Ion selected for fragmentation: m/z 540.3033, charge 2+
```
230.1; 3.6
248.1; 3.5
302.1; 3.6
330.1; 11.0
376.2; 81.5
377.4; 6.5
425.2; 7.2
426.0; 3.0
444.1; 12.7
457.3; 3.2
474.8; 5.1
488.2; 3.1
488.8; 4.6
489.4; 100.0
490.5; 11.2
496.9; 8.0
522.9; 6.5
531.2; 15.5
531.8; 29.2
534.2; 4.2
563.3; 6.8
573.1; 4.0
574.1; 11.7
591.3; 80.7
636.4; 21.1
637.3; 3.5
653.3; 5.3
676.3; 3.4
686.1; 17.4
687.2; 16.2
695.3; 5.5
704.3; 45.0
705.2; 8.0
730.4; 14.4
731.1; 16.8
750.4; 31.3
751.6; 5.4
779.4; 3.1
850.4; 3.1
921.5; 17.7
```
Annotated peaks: [(376.2, "y1"), (489.4, "y2"), (636.4, "y3"), (750.4, "y4"), (425.2, "y5^2"), (330.1, "b3"), (444.1, "b4"), (591.3, "b5"), (704.3, "b6"), (573.1, "b5-18"), (574.1, "b5-17"), (302.1, "a3"), (676.3, "a6"), (531.2, "precursor-18^2"), (377.4, "y1 13C"), (490.5, "y2 13C"), (637.3, "y3 13C"), (705.2, "b6 13C"), (751.6, "y4 13C")]
Best match: DDVNFLK[TMT6plex]
Posterior probability: 0.99
Mods: a TMT 6/10/11-plex tag on K7
Chemical formula: C46[13C]4H79N10[15N]O15
Error: +5.4 ppm
Cleavages seen: 5 of 6
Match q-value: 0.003
From protein: Fumarate reductase flavoprotein subunit (frdA, P00363)
Residues the ladder does not order: none

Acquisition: The sample analysed here came from Escherichia coli. The sample: strain: DH5-alpha; material: cell lysate digest; medium: LB broth. Peptides were generated by digestion with trypsin. Recorded with CID fragmentation (instrument: Orbitrap Fusion). Fragment masses are of low resolution, good to about 0.5 m/z.